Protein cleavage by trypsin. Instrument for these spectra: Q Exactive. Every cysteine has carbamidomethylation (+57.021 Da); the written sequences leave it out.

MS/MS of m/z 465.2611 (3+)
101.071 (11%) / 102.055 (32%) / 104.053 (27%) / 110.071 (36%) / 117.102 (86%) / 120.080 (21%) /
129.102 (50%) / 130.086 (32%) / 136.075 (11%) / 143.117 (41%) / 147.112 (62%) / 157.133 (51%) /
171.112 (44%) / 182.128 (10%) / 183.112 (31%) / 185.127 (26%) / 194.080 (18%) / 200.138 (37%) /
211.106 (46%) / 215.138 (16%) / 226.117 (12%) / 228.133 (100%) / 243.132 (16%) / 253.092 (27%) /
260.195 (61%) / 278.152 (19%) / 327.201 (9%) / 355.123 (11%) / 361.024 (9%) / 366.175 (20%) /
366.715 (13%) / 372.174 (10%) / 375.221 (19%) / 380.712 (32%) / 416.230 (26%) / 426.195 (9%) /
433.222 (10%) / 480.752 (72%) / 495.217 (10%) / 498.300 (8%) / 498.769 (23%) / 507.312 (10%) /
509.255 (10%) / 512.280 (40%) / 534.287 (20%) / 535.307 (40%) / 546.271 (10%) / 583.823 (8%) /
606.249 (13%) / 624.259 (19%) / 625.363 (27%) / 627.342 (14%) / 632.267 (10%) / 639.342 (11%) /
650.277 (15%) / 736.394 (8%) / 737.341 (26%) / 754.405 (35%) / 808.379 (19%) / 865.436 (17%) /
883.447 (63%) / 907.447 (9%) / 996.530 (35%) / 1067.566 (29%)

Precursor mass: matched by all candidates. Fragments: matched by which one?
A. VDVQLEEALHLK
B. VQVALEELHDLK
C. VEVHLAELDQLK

Result: B, VQVALEELHDLK. Matched b and y ion counts: 2 for A, 14 for B and 2 for C.

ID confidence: firm
Assignments: 228.133 -> b_2; 883.447 -> y_7; 147.112 -> y_1; 260.195 -> y_2; 157.133 -> int AL-CO; 129.102 -> y_1-H2O; 211.106 -> b_2-NH3; 171.112 -> int VA; 143.117 -> int VA-CO; 512.280 -> y_4; 200.138 -> a_2; 110.071 -> immonium H; 754.405 -> y_6; 996.530 -> y_8; 102.055 -> immonium E; 130.086 -> y_1-NH3; 1067.566 -> y_9; 625.363 -> y_5; 253.092 -> int HD; 185.127 -> int AL; 498.769 -> y_8(2+); 534.287 -> y_9(2+); 366.175 -> int LHD; 375.221 -> y_3; 865.436 -> y_7-H2O; 243.132 -> int LE; 215.138 -> int LE-CO; 101.071 -> immonium Q; 639.342 -> y_11-NH3(2+); 433.222 -> y_7-H2O(2+); 495.217 -> int ELHD; 372.174 -> int LEE; 327.201 -> b_3; 583.823 -> y_10(2+); 736.394 -> y_6-H2O